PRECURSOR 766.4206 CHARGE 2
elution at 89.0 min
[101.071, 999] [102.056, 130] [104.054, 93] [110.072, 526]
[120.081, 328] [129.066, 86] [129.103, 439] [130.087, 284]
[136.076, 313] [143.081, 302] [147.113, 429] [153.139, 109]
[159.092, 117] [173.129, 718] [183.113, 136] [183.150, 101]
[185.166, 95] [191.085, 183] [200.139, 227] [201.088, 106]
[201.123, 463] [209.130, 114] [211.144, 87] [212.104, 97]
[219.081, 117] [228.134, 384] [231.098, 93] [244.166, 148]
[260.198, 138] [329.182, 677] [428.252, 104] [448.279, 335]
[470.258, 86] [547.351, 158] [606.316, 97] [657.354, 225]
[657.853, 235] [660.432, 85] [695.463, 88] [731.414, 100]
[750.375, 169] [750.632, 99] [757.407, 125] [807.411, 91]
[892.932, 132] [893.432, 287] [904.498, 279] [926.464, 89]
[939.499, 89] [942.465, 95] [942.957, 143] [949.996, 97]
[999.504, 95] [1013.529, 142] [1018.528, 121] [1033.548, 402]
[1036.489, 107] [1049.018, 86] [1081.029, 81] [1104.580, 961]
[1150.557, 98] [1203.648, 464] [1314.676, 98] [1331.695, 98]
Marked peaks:
ion	m/z
imm(Q)	101.07
imm(E)	102.06
y1-H2O	129.10
y1-NH3	130.09
y1	147.11
a2	173.13
b2-H2O	183.11
internal QV-CO	200.14
internal AE	201.09
b2	201.12
internal QV	228.13
y2	260.20
b3	329.18
b4	428.25
y4	448.28
y5	547.35
y12-H2O++	657.35
y12-NH3++	657.85
y6	660.43
precursor-H2O++	757.41
y8	904.50
y9	1033.55
y10	1104.58
y11	1203.65
y12-NH3	1314.68
y12	1331.70
Suggested sequence: SLQVAEDELVSTLK (good, 90%)
Mods: none
Formula: C66H114N16O25
Precursor neutral mass: 1530.827 Da
Cleavage: one end was not made by the enzyme
Order not fixed by the main ion series: S1-L2, D7-E8, S11-T12

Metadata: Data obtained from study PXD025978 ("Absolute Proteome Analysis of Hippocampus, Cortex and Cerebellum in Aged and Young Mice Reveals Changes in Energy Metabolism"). The sample is from Mus musculus. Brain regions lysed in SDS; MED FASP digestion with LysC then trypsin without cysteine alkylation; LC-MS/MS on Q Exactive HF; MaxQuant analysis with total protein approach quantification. The sample: strain: C57BL/10J; extract: SDS lysate, MED FASP LysC and trypsin digest. The peptides result from digestion with trypsin. MS instrument: Q Exactive HF | fragmentation: HCD.